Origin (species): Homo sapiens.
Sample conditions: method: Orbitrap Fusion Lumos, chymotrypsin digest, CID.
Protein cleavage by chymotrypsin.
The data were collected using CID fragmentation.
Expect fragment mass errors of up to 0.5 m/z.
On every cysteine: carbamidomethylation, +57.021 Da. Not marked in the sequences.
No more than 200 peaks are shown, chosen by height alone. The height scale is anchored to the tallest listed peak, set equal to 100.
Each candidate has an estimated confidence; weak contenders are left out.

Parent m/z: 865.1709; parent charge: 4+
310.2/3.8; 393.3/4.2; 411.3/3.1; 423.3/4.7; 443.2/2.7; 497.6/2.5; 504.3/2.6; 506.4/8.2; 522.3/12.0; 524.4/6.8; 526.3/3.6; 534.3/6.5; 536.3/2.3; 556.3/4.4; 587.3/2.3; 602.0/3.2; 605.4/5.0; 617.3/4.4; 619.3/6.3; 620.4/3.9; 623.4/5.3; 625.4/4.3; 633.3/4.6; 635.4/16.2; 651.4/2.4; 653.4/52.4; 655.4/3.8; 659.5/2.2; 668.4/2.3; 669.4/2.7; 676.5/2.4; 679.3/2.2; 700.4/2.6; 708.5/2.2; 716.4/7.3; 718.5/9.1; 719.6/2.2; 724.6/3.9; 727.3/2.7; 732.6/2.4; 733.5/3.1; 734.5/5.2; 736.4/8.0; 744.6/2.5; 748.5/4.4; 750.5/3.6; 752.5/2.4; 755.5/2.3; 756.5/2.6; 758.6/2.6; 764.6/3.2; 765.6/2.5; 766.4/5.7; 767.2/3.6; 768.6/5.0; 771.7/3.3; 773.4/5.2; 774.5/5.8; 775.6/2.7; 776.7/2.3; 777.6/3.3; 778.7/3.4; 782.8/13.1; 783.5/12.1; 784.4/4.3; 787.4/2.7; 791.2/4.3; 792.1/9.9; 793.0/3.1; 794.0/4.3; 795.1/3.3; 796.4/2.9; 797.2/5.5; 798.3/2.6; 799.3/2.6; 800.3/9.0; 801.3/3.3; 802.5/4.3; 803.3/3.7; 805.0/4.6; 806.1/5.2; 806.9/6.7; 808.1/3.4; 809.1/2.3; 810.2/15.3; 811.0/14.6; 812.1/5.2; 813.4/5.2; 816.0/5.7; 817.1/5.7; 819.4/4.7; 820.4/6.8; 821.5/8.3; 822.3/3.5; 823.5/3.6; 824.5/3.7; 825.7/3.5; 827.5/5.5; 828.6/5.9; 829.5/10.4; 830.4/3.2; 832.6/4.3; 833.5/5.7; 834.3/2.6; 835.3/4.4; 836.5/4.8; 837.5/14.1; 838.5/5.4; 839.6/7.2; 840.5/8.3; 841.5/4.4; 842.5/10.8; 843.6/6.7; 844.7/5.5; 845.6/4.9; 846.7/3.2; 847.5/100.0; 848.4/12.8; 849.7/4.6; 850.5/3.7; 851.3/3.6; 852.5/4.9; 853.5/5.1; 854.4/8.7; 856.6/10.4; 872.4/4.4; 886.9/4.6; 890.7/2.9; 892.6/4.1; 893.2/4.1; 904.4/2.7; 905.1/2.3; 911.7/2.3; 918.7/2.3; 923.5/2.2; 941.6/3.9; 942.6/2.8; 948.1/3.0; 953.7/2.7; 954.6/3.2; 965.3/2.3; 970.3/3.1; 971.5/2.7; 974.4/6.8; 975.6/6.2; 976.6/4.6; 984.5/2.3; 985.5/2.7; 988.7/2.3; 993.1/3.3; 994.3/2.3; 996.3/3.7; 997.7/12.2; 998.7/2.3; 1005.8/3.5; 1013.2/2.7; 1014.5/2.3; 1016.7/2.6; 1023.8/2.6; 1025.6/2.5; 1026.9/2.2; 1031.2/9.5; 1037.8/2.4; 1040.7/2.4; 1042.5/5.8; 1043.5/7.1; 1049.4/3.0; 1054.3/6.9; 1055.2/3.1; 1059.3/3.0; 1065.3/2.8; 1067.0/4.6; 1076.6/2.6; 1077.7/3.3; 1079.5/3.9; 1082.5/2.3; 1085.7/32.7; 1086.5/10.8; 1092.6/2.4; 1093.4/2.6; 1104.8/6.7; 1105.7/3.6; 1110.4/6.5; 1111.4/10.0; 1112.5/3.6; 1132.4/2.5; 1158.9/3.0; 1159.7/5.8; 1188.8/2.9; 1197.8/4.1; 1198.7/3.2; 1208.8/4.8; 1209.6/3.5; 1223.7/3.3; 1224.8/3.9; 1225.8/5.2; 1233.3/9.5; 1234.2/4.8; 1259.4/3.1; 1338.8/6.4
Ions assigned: 783.5 [y6], 854.4 [y7 +A], 997.7 [y18(2+)], 669.4 [b6], 1031.2 [b30(3+)], 1085.7 [b31(3+) +Y]
Possible sequences:
1) VRDLQGN(+0.98)PIANATISVEGIDHDVTSAKDGDYW	45%
2) VRDLQGNPIAN(+0.98)ATISVEGIDHDVTSAKDGDYW	20%
3) VRDLQ(+0.98)GNPIANATISVEGIDHDVTSAKDGDYW	5%
The fragments leave the site open.